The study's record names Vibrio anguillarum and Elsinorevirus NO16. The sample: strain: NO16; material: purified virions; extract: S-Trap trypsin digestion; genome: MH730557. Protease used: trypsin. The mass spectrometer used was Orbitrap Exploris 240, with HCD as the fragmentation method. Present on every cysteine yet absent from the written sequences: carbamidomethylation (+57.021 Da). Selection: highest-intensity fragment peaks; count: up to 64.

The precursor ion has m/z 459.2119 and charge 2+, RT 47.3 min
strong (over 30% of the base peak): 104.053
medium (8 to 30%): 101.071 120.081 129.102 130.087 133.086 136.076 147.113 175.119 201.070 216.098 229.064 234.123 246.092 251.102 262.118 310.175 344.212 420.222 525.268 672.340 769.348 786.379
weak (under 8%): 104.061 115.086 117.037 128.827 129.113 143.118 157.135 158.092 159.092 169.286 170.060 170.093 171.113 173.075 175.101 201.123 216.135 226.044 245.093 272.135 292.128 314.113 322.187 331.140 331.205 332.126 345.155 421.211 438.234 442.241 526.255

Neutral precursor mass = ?
916.409 Da. Working: subtract the proton mass 1.00728 from the m/z, then multiply by 2.

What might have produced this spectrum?
MNFSQYK
Assignment confidence: 99%

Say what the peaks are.
Imm-Q = 101.071, Imm-M = 104.053, Imm-F = 120.081, y1-H2O = 129.102, y1-NH3 = 130.087, Imm-Y = 136.076, y1 = 147.113, int SQ = 216.098, b2-NH3 = 229.064, int NF-CO = 234.123, b2 = 246.092, int NF = 262.118, int QY = 292.128, y2 = 310.175, y3-H2O = 420.222, y3-NH3 = 421.211, y3 = 438.234, y4 = 525.268, y5 = 672.340, y6-NH3 = 769.348, y6 = 786.379

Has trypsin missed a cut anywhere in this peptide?
Missed cleavages: none.